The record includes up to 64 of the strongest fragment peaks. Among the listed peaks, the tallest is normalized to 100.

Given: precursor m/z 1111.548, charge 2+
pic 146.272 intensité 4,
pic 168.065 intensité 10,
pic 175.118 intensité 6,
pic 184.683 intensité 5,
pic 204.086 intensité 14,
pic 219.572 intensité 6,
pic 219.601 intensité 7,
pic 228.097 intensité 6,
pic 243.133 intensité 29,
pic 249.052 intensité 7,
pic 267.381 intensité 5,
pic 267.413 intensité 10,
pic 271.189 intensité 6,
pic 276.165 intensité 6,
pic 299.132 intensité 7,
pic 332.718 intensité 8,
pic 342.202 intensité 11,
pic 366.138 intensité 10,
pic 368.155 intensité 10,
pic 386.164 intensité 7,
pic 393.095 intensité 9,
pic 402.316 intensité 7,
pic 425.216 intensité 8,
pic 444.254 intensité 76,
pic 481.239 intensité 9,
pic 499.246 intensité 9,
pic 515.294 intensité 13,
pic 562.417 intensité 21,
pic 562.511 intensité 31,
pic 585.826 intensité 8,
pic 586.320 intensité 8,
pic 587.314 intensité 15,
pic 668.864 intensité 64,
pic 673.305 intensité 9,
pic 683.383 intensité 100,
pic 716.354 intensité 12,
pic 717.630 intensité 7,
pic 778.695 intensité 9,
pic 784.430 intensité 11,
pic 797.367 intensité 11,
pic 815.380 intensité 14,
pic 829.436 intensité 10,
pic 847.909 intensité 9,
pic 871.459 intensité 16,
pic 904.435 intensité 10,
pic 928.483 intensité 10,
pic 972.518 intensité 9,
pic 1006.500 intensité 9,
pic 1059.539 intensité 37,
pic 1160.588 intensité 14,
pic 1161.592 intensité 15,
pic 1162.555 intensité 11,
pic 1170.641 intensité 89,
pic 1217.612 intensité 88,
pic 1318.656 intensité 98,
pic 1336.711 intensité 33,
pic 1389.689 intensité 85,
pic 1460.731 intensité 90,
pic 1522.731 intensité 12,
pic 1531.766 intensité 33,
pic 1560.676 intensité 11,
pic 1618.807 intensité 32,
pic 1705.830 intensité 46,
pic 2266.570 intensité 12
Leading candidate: SASASLSSAAATGTSTSTPAAPTAR
Estimated confidence: confident
Modifications: none
Theoretical neutral mass: 2221.0822 Da
Intensity explained: 59%
Residues whose order the peaks leave open: S1-L6, P19-A20, P22-A24
Assigned peaks:
y1 175.118
y4 444.254
y5 515.294
y7 683.383
y8 784.430
y9 871.459
y10 972.518
y11 1059.539
y12 1160.588
y13 1217.612
y14 1318.656
y15 1389.689
y16 1460.731
y17 1531.766
y18 1618.807
y19 1705.830
b11 904.435
b3-H2O 228.097
b4-H2O 299.132
b5-H2O 386.164
b6-H2O 499.246
b8-H2O 673.305
b10-H2O 815.380
y12 isotope 1161.592

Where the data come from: The sample derives from Homo sapiens. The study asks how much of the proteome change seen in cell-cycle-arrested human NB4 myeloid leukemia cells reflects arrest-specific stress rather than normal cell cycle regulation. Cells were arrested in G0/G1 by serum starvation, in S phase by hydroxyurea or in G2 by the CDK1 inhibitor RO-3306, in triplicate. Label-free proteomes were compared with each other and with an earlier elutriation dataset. The sample: strain: NB4; material: cells; medium: RPMI-1640; method: label-free nanoLC-MS/MS, Q Exactive, Top10 HCD. Tandem mass spectra were obtained by HCD.